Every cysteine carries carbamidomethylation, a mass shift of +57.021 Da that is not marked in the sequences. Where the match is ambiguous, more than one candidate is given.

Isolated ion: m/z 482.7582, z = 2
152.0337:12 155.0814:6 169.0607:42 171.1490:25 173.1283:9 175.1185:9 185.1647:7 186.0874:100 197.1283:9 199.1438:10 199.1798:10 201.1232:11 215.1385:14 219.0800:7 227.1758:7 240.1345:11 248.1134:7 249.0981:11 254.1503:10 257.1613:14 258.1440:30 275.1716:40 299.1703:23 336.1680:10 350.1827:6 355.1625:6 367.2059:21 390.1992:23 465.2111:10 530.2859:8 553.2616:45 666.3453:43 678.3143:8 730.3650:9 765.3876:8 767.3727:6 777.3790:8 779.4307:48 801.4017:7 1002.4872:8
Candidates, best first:
1. GQLLYDQK [very strong]
Mods: none | Calculated monoisotopic mass: 963.5025 Da | Intensity explained: 61% | Protein's organism: Aquifex aeolicus | Termini: one end was not made by the enzyme | Order not shown by the fragments: G1-Q2, Q7-K8
Annotated peaks: 169.0607 = b2-NH3, 186.0874 = b2, 199.1798 = internal LL-CO, 227.1758 = internal LL, 257.1613 = y2-H2O, 258.1440 = y2-NH3, 275.1716 = y2, 299.1703 = b3, 390.1992 = y3, 553.2616 = y4, 666.3453 = y5, 779.4307 = y6

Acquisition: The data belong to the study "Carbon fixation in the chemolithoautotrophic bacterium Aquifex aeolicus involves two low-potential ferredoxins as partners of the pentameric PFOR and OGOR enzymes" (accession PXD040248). The sample is from Aquifex aeolicus. The sample: strain: VF5; material: cells; medium: SME mineral medium with thiosulfate under H2/CO2; time: late exponential phase; extract: total protein extract (5% SDS), S-Trap digestion. The proteins were cleaved with trypsin. These are HCD spectra acquired on Q Exactive.